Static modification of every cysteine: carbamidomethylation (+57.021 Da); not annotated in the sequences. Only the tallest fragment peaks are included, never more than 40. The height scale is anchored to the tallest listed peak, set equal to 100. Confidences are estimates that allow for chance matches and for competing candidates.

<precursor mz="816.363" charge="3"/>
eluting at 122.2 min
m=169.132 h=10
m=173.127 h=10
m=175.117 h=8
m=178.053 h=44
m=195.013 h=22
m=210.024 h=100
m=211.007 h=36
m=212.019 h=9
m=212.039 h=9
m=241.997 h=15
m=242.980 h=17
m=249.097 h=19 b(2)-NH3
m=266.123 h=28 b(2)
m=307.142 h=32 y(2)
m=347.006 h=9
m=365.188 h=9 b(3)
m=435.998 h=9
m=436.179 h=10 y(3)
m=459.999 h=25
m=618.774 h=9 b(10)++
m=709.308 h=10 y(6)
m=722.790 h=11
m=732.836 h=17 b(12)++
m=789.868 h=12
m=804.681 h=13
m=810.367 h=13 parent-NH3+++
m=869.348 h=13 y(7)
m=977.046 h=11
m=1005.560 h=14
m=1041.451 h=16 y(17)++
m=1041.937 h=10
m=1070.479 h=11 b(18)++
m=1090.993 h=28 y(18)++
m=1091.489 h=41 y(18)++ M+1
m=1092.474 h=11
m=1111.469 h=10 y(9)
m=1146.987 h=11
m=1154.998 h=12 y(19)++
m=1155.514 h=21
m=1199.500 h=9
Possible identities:
  HQVLNDRDEEVELCSSVECK as its M+1 isotope - high, 85%
PTMs: only the fixed ones
Calculated monoisotopic mass: 2445.0900 Da
Protein match: Clustered mitochondria protein homolog (CLUH, O75153)
Protein positions: 533-552
Protein's organism: Homo sapiens
Order taken from the database: L4-E10, S15-V17, C19-K20

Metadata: Species listed for the study: Homo sapiens and Mus musculus. The proteins were cleaved with trypsin. Tandem mass spectra were obtained on Q Exactive.